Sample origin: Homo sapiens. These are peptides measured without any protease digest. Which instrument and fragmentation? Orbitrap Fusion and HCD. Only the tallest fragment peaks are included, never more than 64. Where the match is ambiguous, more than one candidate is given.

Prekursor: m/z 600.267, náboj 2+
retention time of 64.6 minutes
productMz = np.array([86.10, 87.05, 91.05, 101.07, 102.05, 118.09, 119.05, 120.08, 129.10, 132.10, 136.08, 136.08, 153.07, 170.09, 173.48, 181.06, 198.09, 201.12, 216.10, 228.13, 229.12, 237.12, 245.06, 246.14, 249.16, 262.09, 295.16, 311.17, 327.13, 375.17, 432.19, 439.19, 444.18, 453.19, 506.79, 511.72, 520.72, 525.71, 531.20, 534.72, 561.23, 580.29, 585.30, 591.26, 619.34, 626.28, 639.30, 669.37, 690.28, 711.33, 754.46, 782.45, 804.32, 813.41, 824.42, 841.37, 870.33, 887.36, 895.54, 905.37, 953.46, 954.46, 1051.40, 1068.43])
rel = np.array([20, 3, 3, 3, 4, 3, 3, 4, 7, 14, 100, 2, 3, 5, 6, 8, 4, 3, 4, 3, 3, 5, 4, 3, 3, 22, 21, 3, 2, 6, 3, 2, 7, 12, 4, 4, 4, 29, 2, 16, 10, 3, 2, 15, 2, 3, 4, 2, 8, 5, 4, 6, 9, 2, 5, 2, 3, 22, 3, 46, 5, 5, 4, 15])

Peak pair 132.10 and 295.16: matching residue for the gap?
The residue matching the gap of 163.06 is tyrosine (Y), residue mass 163.06.

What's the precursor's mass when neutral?
Subtract 1.00728 from the m/z and multiply the result by 2: 1198.519 Da.

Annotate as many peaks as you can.
132.10 y1, 295.16 y2, 639.30 y5, 262.09 b2, 375.17 b3, 432.19 b4, 561.23 b5, 690.28 b6, 804.32 b7, 905.37 b8, 1068.43 b9, 198.09 b2-CH4SO, 245.06 b2-NH3, 311.17 b3-CH4SO, 626.28 b6-CH4SO, 841.37 b8-CH4SO, 887.36 b8-H2O, 1051.40 b9-NH3, 87.05 a1, 591.26 p-H2O²⁺, 216.10 int(NT), 86.10 L/I immonium, 102.05 E immonium, 136.08 Y immonium

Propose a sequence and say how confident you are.
NM[Oxidation]LGEENTYL
Probability correct: 0.99
Next best: none close

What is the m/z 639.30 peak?
The peak at m/z 639.30 is the ion y5, which here means the last 5 residues (ENTYL), charge 1+.

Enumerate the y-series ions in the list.
y1, y2 and y5.